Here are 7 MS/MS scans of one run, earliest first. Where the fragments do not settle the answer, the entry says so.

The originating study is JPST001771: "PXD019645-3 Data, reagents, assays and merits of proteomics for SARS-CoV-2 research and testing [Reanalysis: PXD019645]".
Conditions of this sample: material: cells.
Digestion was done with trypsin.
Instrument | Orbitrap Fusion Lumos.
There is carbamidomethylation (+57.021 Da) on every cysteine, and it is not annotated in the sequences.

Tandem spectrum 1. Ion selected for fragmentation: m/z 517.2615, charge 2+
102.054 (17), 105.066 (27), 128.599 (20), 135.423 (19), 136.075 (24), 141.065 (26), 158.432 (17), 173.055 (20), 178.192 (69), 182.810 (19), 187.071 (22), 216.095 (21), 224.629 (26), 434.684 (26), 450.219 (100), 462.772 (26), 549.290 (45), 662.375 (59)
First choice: ADGQLVSSEK (confidence 90%)
Precursor neutral mass: 1032.508 Da
Assigned peaks: y4 (450.219) | y5 (549.290) | y6 (662.375) | b2 (187.071) | a3 (216.095) | int DG (173.055) | imm. E (102.054)

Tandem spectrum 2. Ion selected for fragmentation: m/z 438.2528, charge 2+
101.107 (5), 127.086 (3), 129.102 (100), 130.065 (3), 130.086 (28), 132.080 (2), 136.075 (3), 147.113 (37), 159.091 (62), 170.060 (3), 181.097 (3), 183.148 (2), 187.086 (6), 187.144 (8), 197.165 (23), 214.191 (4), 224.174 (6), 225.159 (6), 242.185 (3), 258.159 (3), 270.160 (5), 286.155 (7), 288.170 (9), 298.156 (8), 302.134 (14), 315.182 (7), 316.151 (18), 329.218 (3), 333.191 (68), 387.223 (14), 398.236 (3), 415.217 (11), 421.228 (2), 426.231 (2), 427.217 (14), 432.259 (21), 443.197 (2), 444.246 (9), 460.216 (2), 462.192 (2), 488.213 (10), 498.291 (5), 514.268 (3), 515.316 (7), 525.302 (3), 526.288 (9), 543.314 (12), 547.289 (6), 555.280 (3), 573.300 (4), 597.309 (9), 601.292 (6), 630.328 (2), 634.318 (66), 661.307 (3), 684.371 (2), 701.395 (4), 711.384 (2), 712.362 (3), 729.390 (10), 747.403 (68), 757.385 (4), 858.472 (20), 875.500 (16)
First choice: KLSDVWK (confidence 99%)
Precursor neutral mass: 874.491 Da
Assigned peaks: y1 (147.113) | y2 (333.191) | y3 (432.259) | y4 (547.289) | y5 (634.318) | y6 (747.403) | b2 (242.185) | b3 (329.218) | b4 (444.246) | b5 (543.314) | b6 (729.390) | y1-H2O (129.102) | y1-NH3 (130.086) | y2-H2O (315.182) | b2-H2O (224.174) | b2-NH3 (225.159) | b4-H2O (426.231) | b4-NH3 (427.217) | b5-H2O (525.302) | b5-NH3 (526.288) | b6-H2O (711.384) | b6-NH3 (712.362) | a1 (101.107) | a2 (214.191) | a5 (515.316) | a6 (701.395) | prec (875.500) | int VW-CO (258.159) | int VW (286.155) | int SDV (302.134) | int LSD (316.151) | int LSDV (415.217) | int SDVW (488.213) | imm. W (159.091)

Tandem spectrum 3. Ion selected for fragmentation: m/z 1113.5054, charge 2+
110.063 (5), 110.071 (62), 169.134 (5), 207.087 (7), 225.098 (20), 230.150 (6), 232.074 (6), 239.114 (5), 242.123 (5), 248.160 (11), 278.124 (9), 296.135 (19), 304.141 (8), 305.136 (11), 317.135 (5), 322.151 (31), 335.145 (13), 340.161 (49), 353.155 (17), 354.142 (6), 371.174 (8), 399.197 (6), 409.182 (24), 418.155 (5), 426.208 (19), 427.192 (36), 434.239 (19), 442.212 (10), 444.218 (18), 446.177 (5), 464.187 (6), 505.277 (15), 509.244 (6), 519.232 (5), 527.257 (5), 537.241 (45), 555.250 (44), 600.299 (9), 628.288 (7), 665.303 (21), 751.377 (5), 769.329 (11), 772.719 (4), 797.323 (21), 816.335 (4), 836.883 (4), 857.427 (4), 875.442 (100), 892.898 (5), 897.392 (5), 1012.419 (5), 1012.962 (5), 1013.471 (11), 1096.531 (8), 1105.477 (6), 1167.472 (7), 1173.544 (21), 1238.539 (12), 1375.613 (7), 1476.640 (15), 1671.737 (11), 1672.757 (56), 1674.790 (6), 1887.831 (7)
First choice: TTHSQPVTSDCHPLCAWTK (confidence 99%)
Precursor neutral mass: 2224.996 Da
Assigned peaks: y2 (248.160) | y3 (434.239) | y4 (505.277) | y5 (665.303) | y7 (875.442) | b3 (340.161) | b4 (427.192) | b5 (555.250) | b7 (751.377) | y2-H2O (230.150) | y7-H2O (857.427) | b3-H2O (322.151) | b4-H2O (409.182) | b5-H2O (537.241) | b10-NH3(2+) (519.232) | a4 (399.197) | a5 (527.257) | int HS-H2O (207.087) | int HS (225.098) | int CA (232.074) | int TH (239.114) | int HSQ-H2O (335.145) | int HSQ (353.155) | int PLC (371.174) | int CAW (418.155) | int PLCA (442.212) | int PLCAW (628.288) | imm. H (110.071)

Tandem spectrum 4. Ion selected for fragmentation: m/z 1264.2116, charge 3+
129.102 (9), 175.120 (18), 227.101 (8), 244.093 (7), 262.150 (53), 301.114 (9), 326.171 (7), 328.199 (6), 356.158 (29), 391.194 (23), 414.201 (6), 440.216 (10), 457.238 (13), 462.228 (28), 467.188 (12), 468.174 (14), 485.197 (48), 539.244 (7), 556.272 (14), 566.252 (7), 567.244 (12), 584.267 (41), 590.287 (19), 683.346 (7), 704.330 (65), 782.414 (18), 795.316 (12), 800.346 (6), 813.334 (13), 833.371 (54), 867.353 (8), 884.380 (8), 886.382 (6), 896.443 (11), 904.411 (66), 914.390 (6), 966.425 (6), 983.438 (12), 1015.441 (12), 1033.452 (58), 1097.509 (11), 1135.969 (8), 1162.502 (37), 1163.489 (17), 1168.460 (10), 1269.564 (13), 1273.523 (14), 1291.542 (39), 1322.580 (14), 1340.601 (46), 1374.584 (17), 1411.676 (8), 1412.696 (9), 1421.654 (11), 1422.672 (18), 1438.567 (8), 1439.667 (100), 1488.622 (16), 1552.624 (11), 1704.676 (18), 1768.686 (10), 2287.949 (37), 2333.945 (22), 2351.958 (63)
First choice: AKQEPEVNGGSGDAVPSGNEVSENM(+15.99)EEEAENQAESR (confidence 98%)
Precursor neutral mass: 3789.613 Da
Assigned peaks: y1 (175.120) | y2 (262.150) | y3 (391.194) | y4 (462.228) | y5 (590.287) | y6 (704.330) | y7 (833.371) | y8 (904.411) | y9 (1033.452) | y10 (1162.502) | y11 (1291.542) | y12 (1438.567) | y13 (1552.624) | y15 (1768.686) | y21 (2351.958) | b3 (328.199) | b4 (457.238) | b6 (683.346) | b7 (782.414) | b8 (896.443) | b11 (1097.509) | b13 (1269.564) | b14 (1340.601) | b15 (1439.667) | y9-H2O (1015.441) | y11-H2O (1273.523) | y13-CH4SO (1488.622) | y21-CH4SO (2287.949) | y21-H2O (2333.945) | b4-NH3 (440.216) | b14-H2O (1322.580) | b15-H2O (1421.654) | a15 (1411.676) | int EP (227.101) | int NE (244.093) | int GNE (301.114) | int PEV (326.171) | int PSGN (356.158) | int PSGNE (485.197) | int PSGNEV (584.267)

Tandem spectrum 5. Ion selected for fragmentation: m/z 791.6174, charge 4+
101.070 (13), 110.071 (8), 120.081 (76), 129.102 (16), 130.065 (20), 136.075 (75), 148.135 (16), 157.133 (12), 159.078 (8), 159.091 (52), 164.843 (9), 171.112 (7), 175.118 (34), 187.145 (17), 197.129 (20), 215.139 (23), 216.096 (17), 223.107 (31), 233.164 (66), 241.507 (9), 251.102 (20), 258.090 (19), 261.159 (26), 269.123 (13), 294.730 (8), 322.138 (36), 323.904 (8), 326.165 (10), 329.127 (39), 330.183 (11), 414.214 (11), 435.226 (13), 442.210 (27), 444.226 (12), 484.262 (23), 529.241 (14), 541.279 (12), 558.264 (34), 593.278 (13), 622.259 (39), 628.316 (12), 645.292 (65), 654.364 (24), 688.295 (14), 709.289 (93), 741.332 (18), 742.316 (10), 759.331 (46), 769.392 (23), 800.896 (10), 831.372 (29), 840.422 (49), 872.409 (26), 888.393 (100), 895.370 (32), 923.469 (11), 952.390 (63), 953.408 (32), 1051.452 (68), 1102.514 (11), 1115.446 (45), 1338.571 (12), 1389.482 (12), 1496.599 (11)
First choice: FLSYALIDPTHEGTAEGM(+15.99)ENMADAVTHAR (confidence 50%); else FLSYALIDPTHEGTAEGMENM(+15.99)ADAVTHAR (confidence 40%)
The peaks do not settle the modification site.
Precursor neutral mass: 3162.440 Da
Assigned peaks for the leading candidate: y1 (175.118) | y4 (484.262) | y6 (654.364) | y7 (769.392) | y8 (840.422) | y18(2+) (953.408) | b2 (261.159) | b8 (923.469) | b3-H2O (330.183) | a2 (233.164) | int SYA (322.138) | imm. H (110.071) | imm. F (120.081) | imm. Y (136.075)

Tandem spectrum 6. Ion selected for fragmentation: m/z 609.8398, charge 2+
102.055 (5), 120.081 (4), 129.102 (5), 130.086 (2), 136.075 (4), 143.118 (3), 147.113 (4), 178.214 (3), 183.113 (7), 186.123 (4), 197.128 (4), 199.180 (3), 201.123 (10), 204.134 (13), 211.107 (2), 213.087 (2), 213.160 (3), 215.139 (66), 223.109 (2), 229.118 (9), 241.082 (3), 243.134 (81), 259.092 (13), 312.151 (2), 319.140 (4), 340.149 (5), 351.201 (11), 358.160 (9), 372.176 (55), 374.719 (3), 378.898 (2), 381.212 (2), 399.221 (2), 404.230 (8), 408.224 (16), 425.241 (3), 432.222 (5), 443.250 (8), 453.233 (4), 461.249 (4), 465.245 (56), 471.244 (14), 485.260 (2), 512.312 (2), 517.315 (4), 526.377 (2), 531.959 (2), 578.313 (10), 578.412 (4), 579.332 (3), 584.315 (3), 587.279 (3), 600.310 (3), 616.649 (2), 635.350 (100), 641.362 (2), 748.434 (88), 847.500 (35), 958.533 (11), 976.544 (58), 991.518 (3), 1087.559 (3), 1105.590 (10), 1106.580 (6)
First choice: LEEVIGIGGFGK (confidence 99%)
Precursor neutral mass: 1217.665 Da
Assigned peaks: y1 (147.113) | y2 (204.134) | y3 (351.201) | y4 (408.224) | y5 (465.245) | y7 (635.350) | y8 (748.434) | y8(2+) (374.719) | y9 (847.500) | y10 (976.544) | y11 (1105.590) | b2 (243.134) | b3 (372.176) | b4 (471.244) | y1-H2O (129.102) | y1-NH3 (130.086) | y2-H2O (186.123) | y10-H2O (958.533) | b4-H2O (453.233) | a2 (215.139) | a4 (443.250) | int EV-CO (201.123) | int EV-H2O (211.107) | int VI (213.160) | int EV (229.118) | int EE-H2O (241.082) | int EE (259.092) | int GGFG (319.140) | int EEV-H2O (340.149) | int EEV (358.160) | int EVIG (399.221) | imm. E (102.055) | imm. F (120.081)

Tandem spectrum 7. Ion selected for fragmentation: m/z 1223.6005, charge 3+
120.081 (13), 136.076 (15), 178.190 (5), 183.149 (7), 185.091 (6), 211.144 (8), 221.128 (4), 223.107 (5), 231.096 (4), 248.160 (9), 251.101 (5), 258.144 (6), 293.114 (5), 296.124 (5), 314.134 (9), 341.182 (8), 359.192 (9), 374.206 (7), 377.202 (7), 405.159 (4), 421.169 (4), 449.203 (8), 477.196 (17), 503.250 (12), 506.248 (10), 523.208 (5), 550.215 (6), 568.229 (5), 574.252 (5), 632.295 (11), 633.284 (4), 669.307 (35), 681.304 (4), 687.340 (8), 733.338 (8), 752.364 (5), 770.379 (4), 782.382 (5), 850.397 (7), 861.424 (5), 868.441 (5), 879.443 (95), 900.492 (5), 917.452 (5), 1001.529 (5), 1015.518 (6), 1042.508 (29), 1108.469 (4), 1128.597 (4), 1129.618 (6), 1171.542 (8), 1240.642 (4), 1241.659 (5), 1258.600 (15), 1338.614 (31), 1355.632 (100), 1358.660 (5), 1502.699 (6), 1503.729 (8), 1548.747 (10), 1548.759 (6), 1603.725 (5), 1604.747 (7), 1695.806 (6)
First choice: YSSTEIVEGTRDPLFLTGVTFPSEYPIYEETK (confidence 99%)
Precursor neutral mass: 3667.780 Da
Assigned peaks: y2 (248.160) | y3 (377.202) | y4 (506.248) | y5 (669.307) | y6 (782.382) | y7 (879.443) | y8 (1042.508) | y9 (1171.542) | y10 (1258.600) | y11 (1355.632) | y12 (1502.699) | y13 (1603.725) | b2 (251.101) | b5 (568.229) | b6 (681.304) | b12 (1338.614) | b14 (1548.759) | b15 (1695.806) | y3-H2O (359.192) | y7-H2O (861.424) | b4-H2O (421.169) | b5-H2O (550.215) | a2 (223.107) | int PL-CO (183.149) | int PS (185.091) | int PL (211.144) | int TE (231.096) | int TGV (258.144) | int EY (293.114) | int PSE-H2O (296.124) | int PSE (314.134) | int YPI (374.206) | int SSTE (405.159) | int PSEY (477.196) | int EYPI (503.250) | int PSEYP (574.252) | int PIYEE (632.295) | int PIYEET (733.338) | imm. F (120.081) | imm. Y (136.076)